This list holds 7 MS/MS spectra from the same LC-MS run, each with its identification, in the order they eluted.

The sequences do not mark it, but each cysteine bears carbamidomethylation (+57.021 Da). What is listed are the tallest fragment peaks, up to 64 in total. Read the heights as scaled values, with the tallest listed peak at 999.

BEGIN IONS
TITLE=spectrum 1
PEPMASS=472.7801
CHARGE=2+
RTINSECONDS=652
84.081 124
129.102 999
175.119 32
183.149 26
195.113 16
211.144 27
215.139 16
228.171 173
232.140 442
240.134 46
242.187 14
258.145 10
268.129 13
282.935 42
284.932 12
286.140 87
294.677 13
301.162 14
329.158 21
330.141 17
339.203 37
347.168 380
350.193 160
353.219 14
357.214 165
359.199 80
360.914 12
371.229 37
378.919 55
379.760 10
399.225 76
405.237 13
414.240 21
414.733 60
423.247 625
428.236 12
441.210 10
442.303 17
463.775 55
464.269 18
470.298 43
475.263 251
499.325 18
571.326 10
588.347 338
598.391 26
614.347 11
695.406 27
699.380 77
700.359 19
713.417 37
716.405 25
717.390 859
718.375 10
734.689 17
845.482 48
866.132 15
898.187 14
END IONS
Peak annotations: 175.119: y1, 232.140: y2, 347.168: y3, 475.263: y4, 588.347: y5, 294.677: y5(2+), 357.214: b3, 470.298: b4, 598.391: b5, 713.417: b6, 329.158: y3-H2O, 330.141: y3-NH3, 571.326: y5-NH3, 339.203: b3-H2O, 695.406: b6-H2O, 442.303: a4, 463.775: prec-H2O(2+), 464.269: prec-NH3(2+), 84.081: immonium K-NH3
Assignment: EVKLKDGR 90%; or EKVLKDGR 5%
These differ by one swap of neighbours.
Mods: none | Elemental formula: C40H73N13O13

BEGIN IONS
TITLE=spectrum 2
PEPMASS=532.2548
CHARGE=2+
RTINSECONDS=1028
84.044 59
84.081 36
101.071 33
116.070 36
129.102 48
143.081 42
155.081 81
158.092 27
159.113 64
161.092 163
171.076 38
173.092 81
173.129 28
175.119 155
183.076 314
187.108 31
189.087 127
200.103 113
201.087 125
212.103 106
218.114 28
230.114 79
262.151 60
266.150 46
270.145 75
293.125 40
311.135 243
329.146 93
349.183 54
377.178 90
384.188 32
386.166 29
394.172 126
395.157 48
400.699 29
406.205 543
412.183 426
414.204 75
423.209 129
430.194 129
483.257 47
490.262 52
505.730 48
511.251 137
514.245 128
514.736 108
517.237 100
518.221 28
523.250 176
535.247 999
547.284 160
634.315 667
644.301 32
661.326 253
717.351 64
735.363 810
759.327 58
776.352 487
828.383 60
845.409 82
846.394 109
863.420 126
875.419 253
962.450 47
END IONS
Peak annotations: 175.119: y1, 377.178: y3, 490.262: y4, 547.284: y5, 661.326: y6, 776.352: y7, 875.419: y8, 962.450: y9, 189.087: b2, 158.092: y1-NH3, 644.301: y6-NH3, 759.327: y7-NH3, 171.076: b2-H2O, 270.145: b3-H2O, 161.092: a2, 523.250: prec-H2O(2+), 329.146: int(VDN), 386.166: int(VDNG)
Assignment: TSVDNGLSDR 99%
Mods: none | Elemental formula: C41H70N14O19

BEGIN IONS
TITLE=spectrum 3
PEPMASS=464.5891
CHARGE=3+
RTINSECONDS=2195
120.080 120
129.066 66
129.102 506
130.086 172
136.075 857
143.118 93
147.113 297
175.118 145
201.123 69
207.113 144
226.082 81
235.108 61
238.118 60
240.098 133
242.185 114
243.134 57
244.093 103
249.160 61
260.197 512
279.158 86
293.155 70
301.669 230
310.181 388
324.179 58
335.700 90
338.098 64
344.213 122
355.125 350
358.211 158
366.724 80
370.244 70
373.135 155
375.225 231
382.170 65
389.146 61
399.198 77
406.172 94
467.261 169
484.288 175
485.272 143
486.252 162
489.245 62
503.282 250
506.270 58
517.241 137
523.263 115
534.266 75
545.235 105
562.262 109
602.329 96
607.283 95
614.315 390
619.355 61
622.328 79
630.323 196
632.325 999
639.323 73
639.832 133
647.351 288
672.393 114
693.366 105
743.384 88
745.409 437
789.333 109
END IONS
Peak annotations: 147.113: y1, 260.197: y2, 375.225: y3, 503.282: y4, 632.325: y5, 745.409: y6, 639.832: y10(2+), 242.185: b2, 370.244: b3, 484.288: b4, 647.351: b5, 324.179: b5(2+), 129.102: y1-H2O, 130.086: y1-NH3, 485.272: y4-H2O, 486.252: y4-NH3, 614.315: y5-H2O, 467.261: b4-NH3, 630.323: b5-NH3, 619.355: a5, 243.134: int(LE), 244.093: int(QD), 355.125: int(EQD-H2O), 373.135: int(EQD), 406.172: int(QNY), 534.266: int(KQNY), 136.075: immonium Y
Assignment: LKQNYLEQDLK 99%
Mods: none | Elemental formula: C62H102N16O20

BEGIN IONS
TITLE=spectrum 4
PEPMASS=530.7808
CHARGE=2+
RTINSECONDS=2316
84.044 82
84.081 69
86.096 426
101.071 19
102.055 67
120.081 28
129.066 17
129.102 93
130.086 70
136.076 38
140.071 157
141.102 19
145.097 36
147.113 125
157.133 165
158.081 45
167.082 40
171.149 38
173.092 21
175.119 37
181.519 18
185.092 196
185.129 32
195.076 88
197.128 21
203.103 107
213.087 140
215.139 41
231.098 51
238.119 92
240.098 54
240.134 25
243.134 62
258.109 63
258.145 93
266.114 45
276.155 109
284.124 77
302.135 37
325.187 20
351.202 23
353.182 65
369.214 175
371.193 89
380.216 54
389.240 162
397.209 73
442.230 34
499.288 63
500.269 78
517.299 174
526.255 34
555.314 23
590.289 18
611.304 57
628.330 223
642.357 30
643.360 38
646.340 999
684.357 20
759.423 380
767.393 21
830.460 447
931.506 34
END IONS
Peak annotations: 147.113: y1, 276.155: y2, 389.240: y3, 517.299: y4, 646.340: y5, 759.423: y6, 380.216: y6(2+), 830.460: y7, 931.506: y8, 231.098: b2, 302.135: b3, 129.102: y1-H2O, 130.086: y1-NH3, 258.145: y2-H2O, 499.288: y4-H2O, 500.269: y4-NH3, 628.330: y5-H2O, 213.087: b2-H2O, 284.124: b3-H2O, 397.209: b4-H2O, 526.255: b5-H2O, 767.393: b7-H2O, 102.055: a1, 203.103: a2, 145.097: int(TA-CO), 157.133: int(AI-CO), 173.092: int(TA), 185.129: int(AI), 215.139: int(IE-CO), 240.098: int(EQ-H2O), 243.134: int(IE), 258.109: int(EQ), 353.182: int(IEQ-H2O), 371.193: int(IEQ), 442.230: int(AIEQ), 84.044: immonium E-H2O, 84.081: immonium K-NH3, 86.096: immonium L/I, 101.071: immonium Q
Assignment: ETAIEQLEK 99%
Mods: none | Elemental formula: C45H77N11O18

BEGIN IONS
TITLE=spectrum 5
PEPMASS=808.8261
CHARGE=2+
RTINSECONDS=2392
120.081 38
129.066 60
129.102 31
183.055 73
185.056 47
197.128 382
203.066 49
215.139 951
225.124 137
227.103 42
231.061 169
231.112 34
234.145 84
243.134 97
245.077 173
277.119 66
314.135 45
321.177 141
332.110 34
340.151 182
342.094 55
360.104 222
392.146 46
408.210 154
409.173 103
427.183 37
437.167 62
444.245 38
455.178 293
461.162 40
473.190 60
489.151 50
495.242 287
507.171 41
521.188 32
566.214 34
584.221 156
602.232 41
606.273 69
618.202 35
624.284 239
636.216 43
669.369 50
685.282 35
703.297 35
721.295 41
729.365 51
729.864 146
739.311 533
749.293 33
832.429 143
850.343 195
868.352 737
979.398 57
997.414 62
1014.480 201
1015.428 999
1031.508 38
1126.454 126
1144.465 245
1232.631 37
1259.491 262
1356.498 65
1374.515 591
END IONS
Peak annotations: 234.145: y2, 321.177: y3, 408.210: y4, 495.242: y5, 624.284: y6, 739.311: y7, 868.352: y8, 1015.428: y9, 1144.465: y10, 1259.491: y11, 1374.515: y12, 243.134: b2, 473.190: b4, 602.232: b5, 749.293: b6, 129.102: y1-H2O, 606.273: y6-H2O, 721.295: y7-H2O, 850.343: y8-H2O, 997.414: y9-H2O, 1126.454: y10-H2O, 1356.498: y12-H2O, 225.124: b2-H2O, 340.151: b3-H2O, 455.178: b4-H2O, 584.221: b5-H2O, 215.139: a2, 203.066: int(DD-CO), 231.061: int(DD), 245.077: int(DE), 277.119: int(EF), 332.110: int(DES), 342.094: int(DDE-H2O), 360.104: int(DDE), 392.146: int(DEF), 507.171: int(DDEF), 521.188: int(DEFE), 120.081: immonium F
Assignment: EIDDEFEDESSSSK 99%
Mods: none | Elemental formula: C65H97N15O33

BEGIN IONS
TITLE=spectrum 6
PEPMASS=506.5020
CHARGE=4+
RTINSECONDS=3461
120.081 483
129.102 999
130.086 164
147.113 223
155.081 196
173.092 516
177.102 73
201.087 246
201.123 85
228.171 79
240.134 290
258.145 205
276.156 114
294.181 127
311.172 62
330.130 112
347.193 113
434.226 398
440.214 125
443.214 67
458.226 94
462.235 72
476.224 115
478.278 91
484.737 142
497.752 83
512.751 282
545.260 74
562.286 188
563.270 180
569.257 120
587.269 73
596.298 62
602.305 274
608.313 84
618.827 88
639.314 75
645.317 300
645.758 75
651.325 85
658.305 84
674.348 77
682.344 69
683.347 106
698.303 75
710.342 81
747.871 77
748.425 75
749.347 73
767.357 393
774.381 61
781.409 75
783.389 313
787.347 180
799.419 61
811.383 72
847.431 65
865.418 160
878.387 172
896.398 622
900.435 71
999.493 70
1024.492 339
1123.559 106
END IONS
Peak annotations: 147.113: y1, 276.156: y2, 347.193: y3, 434.226: y4, 563.270: y5, 710.342: y6, 767.357: y7, 896.398: y8, 1024.492: y9, 512.751: y9(2+), 1123.559: y10, 562.286: y10(2+), 618.827: y11(2+), 683.347: y12(2+), 747.871: y13(2+), 783.389: y14(2+), 847.431: y15(2+), 608.313: y16(3+), 651.325: y17(3+), 201.087: b2, 330.130: b3, 458.226: b4, 658.305: b6, 787.347: b7, 900.435: b8, 999.493: b9, 129.102: y1-H2O, 130.086: y1-NH3, 258.145: y2-H2O, 545.260: y5-H2O, 749.347: y7-H2O, 878.387: y8-H2O, 674.348: y12-H2O(2+), 774.381: y14-H2O(2+), 440.214: b4-H2O, 865.418: b16-H2O(2+), 173.092: a2, 228.171: int(VK), 443.214: int(AEEI), 462.235: int(KEGF), 120.081: immonium F
Assignment: AEEKAEEIVKEGFESAEK 99%
Mods: none | Elemental formula: C87H139N21O34

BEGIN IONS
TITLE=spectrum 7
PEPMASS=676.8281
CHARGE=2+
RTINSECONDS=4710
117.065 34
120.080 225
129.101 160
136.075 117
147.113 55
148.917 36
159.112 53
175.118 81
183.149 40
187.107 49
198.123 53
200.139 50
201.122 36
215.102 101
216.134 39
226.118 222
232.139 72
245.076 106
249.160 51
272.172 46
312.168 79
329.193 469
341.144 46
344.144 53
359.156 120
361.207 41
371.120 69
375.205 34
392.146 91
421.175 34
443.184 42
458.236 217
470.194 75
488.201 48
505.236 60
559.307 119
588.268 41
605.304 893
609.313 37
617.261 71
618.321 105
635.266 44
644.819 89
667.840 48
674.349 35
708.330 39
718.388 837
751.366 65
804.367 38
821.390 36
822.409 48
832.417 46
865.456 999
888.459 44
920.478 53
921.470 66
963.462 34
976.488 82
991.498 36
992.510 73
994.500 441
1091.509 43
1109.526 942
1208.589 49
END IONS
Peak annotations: 175.118: y1, 272.172: y2, 329.193: y3, 458.236: y4, 605.304: y5, 718.388: y6, 865.456: y7, 994.500: y8, 1109.526: y9, 1208.589: y10, 359.156: b4, 488.201: b5, 635.266: b6, 312.168: y3-NH3, 976.488: y8-H2O, 1091.509: y9-H2O, 226.118: b3-H2O, 341.144: b4-H2O, 617.261: b6-H2O, 117.065: a2, 216.134: a3, 159.112: int(SV-CO), 187.107: int(SV), 215.102: int(VD), 245.076: int(DE), 344.144: int(VDE), 392.146: int(DEF), 120.080: immonium F
Assignment: GSVDEFIFEGPR 99%
Mods: none | Elemental formula: C61H89N15O20

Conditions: The sample was sourced from Lathyrus oleraceus. The sample: material: chloroplast membrane fraction; extract: sucrose gradient membrane fraction, in-gel tryptic digest. Digestion protease: trypsin. The measurements were made on Orbitrap Eclipse.